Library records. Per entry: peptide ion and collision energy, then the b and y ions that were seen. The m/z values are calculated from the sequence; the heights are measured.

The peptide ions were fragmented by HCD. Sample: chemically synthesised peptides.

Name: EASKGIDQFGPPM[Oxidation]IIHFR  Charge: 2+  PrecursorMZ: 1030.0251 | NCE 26
175.119 : 142 <y1>
322.187 : 230 <y2>
459.246 : 501 <y3>
586.320 : 189 <b6>
701.346 : 1000 <b7>
822.422 : 239 <y14 2+>
829.405 : 165 <b8>
886.469 : 413 <y15 2+>
929.985 : 410 <y16 2+>
965.504 : 189 <y17 2+>
1026.555 : 558 <y8>
1083.577 : 821 <y9>
1230.645 : 209 <y10>
1358.704 : 644 <y11>
1473.731 : 446 <y12>
1643.836 : 159 <y14>

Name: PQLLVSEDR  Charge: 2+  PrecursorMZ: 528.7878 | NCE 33
175.119 : 181 <y1>
226.119 : 908 <b2>
290.146 : 123 <y2>
339.203 : 419 <b3>
419.188 : 43 <y3>
452.287 : 134 <b4>
480.261 : 10 <y8 2+>
506.221 : 318 <y4>
551.355 : 27 <b5>
605.289 : 456 <y5>
718.373 : 623 <y6>
831.457 : 1000 <y7>
959.516 : 244 <y8>

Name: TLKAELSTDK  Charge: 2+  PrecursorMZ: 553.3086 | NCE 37
147.113 : 249 <y1>
215.139 : 166 <b2>
262.140 : 264 <y2>
343.234 : 23 <b3>
363.187 : 219 <y3>
414.271 : 148 <b4>
446.243 : 446 <y8 2+>
450.219 : 346 <y4>
502.785 : 58 <y9 2+>
543.314 : 61 <b5>
563.304 : 302 <y5>
692.346 : 286 <y6>
743.430 : 12 <b7>
763.383 : 1000 <y7>
844.477 : 5 <b8>
891.478 : 576 <y8>
959.504 : 11 <b9>
1004.562 : 17 <y9>

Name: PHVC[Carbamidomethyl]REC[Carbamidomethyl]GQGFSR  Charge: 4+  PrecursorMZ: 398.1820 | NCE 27
131.579 : 5 <y2 2+>
175.119 : 146 <y1>
205.113 : 89 <y3 2+>
233.624 : 20 <y4 2+>
235.119 : 355 <b2>
260.459 : 9 <b6 3+>
262.151 : 1000 <y2>
313.802 : 43 <b7 3+>
325.663 : 31 <b5 2+>
326.164 : 7 <y6 2+>
332.809 : 20 <b8 3+>
334.187 : 41 <b3>
366.170 : 5 <y9 3+>
375.496 : 9 <b9 3+>
390.185 : 105 <b6 2+>
394.503 : 33 <b10 3+>
409.219 : 362 <y3>
466.241 : 780 <y4>
470.200 : 180 <b7 2+>
470.701 : 102 <y8 2+>
498.223 : 36 <y12 3+>
498.711 : 557 <b8 2+>
548.751 : 60 <y9 2+>
562.740 : 128 <b9 2+>
591.251 : 239 <b10 2+>
594.299 : 8 <y5>
650.319 : 7 <b5>

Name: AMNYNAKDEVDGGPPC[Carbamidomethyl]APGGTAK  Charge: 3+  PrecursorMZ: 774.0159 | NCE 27
147.113 : 30 <y1>
203.085 : 45 <b2>
218.150 : 16 <y2>
265.650 : 8 <y6 2+>
317.128 : 58 <b3>
319.198 : 10 <y3>
376.219 : 6 <y4>
381.184 : 6 <y8 2+>
429.711 : 96 <y9 2+>
433.241 : 12 <y5>
478.237 : 1000 <y10 2+>
480.191 : 19 <b4>
506.748 : 31 <y11 2+>
519.221 : 9 <b9 2+>
530.293 : 229 <y6>
535.258 : 12 <y12 2+>
592.772 : 7 <y13 2+>
594.234 : 20 <b5>
601.330 : 71 <y7>
665.271 : 28 <b6>
683.291 : 25 <b13 2+>
731.817 : 6 <b14 2+>
761.361 : 76 <y8>
828.388 : 23 <y17 2+>
858.414 : 408 <y9>
863.907 : 21 <y18 2+>
908.393 : 18 <b8>
920.928 : 48 <y19 2+>
955.467 : 172 <y10>
1002.460 : 29 <y20 2+>
1012.488 : 29 <y11>
1037.436 : 44 <b9>
1059.481 : 66 <y21 2+>
1069.510 : 54 <y12>
1136.504 : 26 <b10>
1184.536 : 59 <y13>
1251.531 : 30 <b11>
1283.605 : 12 <y14>
1308.552 : 11 <b12>
1365.574 : 108 <b13>
1527.674 : 11 <y16>

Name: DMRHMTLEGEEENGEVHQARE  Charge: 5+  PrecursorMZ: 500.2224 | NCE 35
148.060 : 1000 <y1>
247.075 : 10 <b2>
247.133 : 37 <y6 3+>
258.112 : 27 <b6 3+>
270.621 : 15 <b4 2+>
304.162 : 53 <y2>
320.662 : 219 <y5 2+>
336.141 : 40 <b5 2+>
370.196 : 151 <y6 2+>
375.199 : 118 <y3>
386.665 : 228 <b6 2+>
403.176 : 37 <b3>
443.207 : 149 <b7 2+>
463.228 : 260 <y8 2+>
503.257 : 192 <y4>
507.728 : 132 <b8 2+>
520.249 : 223 <y9 2+>
536.239 : 216 <b9 2+>
540.235 : 82 <b4>
584.771 : 52 <y10 2+>
600.760 : 130 <b10 2+>
640.316 : 236 <y5>
665.282 : 59 <b11 2+>
671.275 : 58 <b5>
772.323 : 60 <b6>
885.407 : 34 <b7>

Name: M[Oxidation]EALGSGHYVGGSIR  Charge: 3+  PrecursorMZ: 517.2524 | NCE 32
175.119 : 96 <y1>
277.085 : 392 <b2>
288.203 : 18 <y2>
294.677 : 4 <y6 2+>
348.122 : 373 <b3>
375.235 : 17 <y3>
376.208 : 9 <y7 2+>
400.174 : 104 <b8 2+>
432.257 : 73 <y4>
444.738 : 243 <y8 2+>
461.206 : 24 <b4>
473.249 : 127 <y9 2+>
481.705 : 24 <b9 2+>
489.278 : 869 <y5>
516.765 : 191 <y10 2+>
545.275 : 1000 <y11 2+>
588.346 : 831 <y6>
601.817 : 678 <y12 2+>
637.336 : 644 <y13 2+>
662.281 : 46 <b7>
701.857 : 114 <y14 2+>
751.410 : 718 <y7>
799.340 : 26 <b8>
888.469 : 59 <y8>
945.490 : 71 <y9>
1032.522 : 29 <y10>
1089.544 : 95 <y11>
1202.628 : 8 <y12>

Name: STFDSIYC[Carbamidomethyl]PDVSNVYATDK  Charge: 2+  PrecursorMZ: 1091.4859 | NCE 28
189.087 : 113 <b2>
363.187 : 166 <y3>
434.225 : 228 <y4>
451.182 : 205 <b4>
538.214 : 253 <b5>
597.288 : 354 <y5>
651.298 : 185 <b6>
897.431 : 241 <y8>
996.500 : 84 <y9>
1208.579 : 1000 <y11>
1368.610 : 315 <y12>
1531.673 : 356 <y13>

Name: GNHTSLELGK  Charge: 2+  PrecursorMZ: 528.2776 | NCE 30
147.113 : 552 <y1>
172.072 : 108 <b2>
204.134 : 703 <y2>
309.131 : 325 <b3>
317.218 : 439 <y3>
410.178 : 159 <b4>
442.745 : 1000 <y8 2+>
446.261 : 130 <y4>
499.767 : 443 <y9 2+>
610.294 : 214 <b6>
646.377 : 452 <y6>
739.337 : 353 <b7>
747.425 : 759 <y7>
852.421 : 126 <b8>
884.484 : 171 <y8>
909.442 : 202 <b9>

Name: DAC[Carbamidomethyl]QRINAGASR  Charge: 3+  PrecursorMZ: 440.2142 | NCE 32
167.098 : 4 <y3 2+>
175.119 : 96 <y1>
187.071 : 153 <b2>
231.127 : 14 <y5 2+>
262.151 : 54 <y2>
288.148 : 3 <y6 2+>
316.134 : 31 <b5 2+>
333.188 : 72 <y3>
347.102 : 45 <b3>
372.677 : 4 <b6 2+>
390.210 : 333 <y4>
422.741 : 141 <y8 2+>
461.247 : 281 <y5>
486.770 : 469 <y9 2+>
566.786 : 1000 <y10 2+>
572.762 : 3 <b11 2+>
575.290 : 215 <y6>
631.262 : 115 <b5>
688.374 : 72 <y7>
744.346 : 37 <b6>
858.389 : 23 <b7>

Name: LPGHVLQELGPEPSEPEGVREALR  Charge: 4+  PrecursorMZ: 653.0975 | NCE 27
175.119 : 14 <y1>
211.144 : 7 <b2>
268.166 : 4 <b3>
373.221 : 17 <b7 2+>
400.741 : 8 <y7 2+>
405.224 : 10 <b4>
437.743 : 132 <b8 2+>
447.237 : 165 <y12 3+>
494.285 : 42 <b9 2+>
504.293 : 39 <b5>
513.788 : 83 <y9 2+>
522.602 : 299 <y14 3+>
522.795 : 54 <b10 2+>
541.609 : 120 <y15 3+>
571.322 : 18 <b11 2+>
578.309 : 18 <y10 2+>
579.304 : 36 <y16 3+>
617.377 : 28 <b6>
621.826 : 63 <y11 2+>
635.843 : 33 <b12 2+>
670.352 : 1000 <y12 2+>
734.873 : 90 <y13 2+>
745.436 : 35 <b7>
783.400 : 329 <y14 2+>
792.407 : 6 <b15 2+>
811.910 : 367 <y15 2+>
812.424 : 318 <b23 3+>
832.766 : 14 <y23 3+>
868.452 : 32 <y16 2+>
874.478 : 152 <b8>
932.974 : 15 <y17 2+>
933.965 : 7 <b18 2+>
987.562 : 101 <b9>
1026.569 : 12 <y9>
1044.584 : 140 <b10>
1270.679 : 14 <b12>

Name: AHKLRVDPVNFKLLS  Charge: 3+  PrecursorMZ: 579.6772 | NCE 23
106.050 : 15 <y1>
209.103 : 248 <b2>
219.134 : 59 <y2>
303.695 : 8 <b5 2+>
332.218 : 13 <y3>
337.198 : 27 <b3>
353.230 : 10 <b6 2+>
410.743 : 1000 <b7 2+>
410.750 : 1000 <y7 2+>
450.282 : 9 <b4>
459.269 : 89 <b8 2+>
459.276 : 89 <y8 2+>
460.313 : 7 <y4>
508.804 : 113 <b9 2+>
565.825 : 47 <b10 2+>
566.324 : 32 <y10 2+>
607.381 : 12 <y5>
639.359 : 53 <b11 2+>
644.375 : 13 <y11 2+>
700.917 : 86 <y12 2+>
703.407 : 107 <b12 2+>
721.424 : 45 <y6>
759.949 : 89 <b13 2+>
764.964 : 270 <y13 2+>
816.491 : 21 <b14 2+>
820.479 : 36 <b7>
820.493 : 36 <y7>
917.532 : 217 <b8>
917.545 : 217 <y8>

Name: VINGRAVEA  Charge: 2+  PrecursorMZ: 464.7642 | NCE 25
213.160 : 202 <b2>
219.098 : 26 <y2>
306.185 : 8 <b6 2+>
327.203 : 16 <b3>
355.719 : 10 <b7 2+>
358.688 : 9 <y7 2+>
415.230 : 39 <y8 2+>
420.240 : 22 <b8 2+>
540.325 : 3 <b5>
545.304 : 10 <y5>
602.326 : 102 <y6>
611.362 : 27 <b6>
710.431 : 130 <b7>
716.369 : 1000 <y7>
829.453 : 104 <y8>
839.473 : 36 <b8>